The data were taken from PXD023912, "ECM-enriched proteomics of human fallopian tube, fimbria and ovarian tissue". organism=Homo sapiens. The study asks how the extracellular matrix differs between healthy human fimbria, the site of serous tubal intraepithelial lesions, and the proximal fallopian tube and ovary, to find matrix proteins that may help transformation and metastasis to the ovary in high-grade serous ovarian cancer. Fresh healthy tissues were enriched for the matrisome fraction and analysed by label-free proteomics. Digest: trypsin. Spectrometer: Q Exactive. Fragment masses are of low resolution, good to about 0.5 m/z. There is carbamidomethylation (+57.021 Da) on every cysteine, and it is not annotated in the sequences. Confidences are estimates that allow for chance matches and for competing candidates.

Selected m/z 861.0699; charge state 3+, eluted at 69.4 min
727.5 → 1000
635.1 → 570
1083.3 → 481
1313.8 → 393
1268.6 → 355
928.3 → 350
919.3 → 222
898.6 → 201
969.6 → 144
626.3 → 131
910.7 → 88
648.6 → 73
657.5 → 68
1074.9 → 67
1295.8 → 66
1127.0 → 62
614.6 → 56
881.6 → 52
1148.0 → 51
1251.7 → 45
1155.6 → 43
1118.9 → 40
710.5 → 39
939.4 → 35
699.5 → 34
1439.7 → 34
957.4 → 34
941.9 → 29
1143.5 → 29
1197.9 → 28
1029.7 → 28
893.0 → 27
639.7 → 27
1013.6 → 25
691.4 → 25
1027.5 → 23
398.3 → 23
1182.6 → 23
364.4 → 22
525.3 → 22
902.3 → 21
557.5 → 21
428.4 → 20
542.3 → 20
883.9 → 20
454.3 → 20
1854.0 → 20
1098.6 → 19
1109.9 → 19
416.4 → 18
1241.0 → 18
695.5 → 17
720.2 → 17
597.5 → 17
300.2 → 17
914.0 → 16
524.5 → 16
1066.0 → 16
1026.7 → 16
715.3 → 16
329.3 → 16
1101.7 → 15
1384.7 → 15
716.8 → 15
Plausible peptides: no reliable match
Observed mass: 2580.188 Da